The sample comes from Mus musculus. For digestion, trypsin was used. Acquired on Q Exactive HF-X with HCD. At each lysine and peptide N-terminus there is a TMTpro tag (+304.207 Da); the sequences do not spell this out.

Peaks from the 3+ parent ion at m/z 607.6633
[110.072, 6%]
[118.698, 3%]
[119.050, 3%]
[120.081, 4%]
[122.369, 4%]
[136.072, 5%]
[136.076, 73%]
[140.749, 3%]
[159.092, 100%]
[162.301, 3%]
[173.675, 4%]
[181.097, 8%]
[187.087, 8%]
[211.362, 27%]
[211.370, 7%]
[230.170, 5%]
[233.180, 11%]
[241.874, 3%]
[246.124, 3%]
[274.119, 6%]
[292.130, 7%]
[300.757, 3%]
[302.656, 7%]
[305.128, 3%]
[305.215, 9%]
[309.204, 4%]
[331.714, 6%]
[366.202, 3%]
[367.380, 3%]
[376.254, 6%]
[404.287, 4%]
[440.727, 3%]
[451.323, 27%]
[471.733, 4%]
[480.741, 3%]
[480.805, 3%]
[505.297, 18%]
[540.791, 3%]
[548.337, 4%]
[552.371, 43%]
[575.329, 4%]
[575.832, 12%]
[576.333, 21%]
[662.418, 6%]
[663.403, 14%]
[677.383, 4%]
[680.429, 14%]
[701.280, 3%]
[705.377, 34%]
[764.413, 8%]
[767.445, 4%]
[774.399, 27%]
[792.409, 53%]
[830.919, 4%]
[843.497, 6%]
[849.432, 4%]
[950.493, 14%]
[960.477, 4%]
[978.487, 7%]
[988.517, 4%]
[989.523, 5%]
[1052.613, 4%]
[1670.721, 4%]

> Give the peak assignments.
y1 +K	451.32
y2 +T	552.37
y3 +Q	680.43
y4 +Y	843.50
b1 +A	376.25
b2 +E	505.30
b3 +A	576.33
b4 +E	705.38
b5 +S	792.41
b6 +W	978.49
y3-H2O	662.42
y3-NH3	663.40
y3-H2O++	331.71
b5-H2O	774.40
b6-H2O	960.48
a3	548.34
a4	677.38
a5	764.41
a6	950.49
int SW-CO	246.12
int SW	274.12
int YQ	292.13
imm Y	136.08
imm W	159.09
cleaved tag	305.22

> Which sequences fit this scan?
AEAESWYQTK
ID confidence: very high

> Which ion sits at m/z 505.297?
Peak m/z 505.297 -> b2: the first 2 residues (AE), charge 1+.

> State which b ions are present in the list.
b1, b2, b3, b4, b5 and b6.

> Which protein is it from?
Keratin, type II cytoskeletal 75 (Krt75, Q8BGZ7), residues 337 to 346 (not unique: other genes encoding it, 7).

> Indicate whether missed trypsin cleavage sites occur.
Zero missed sites.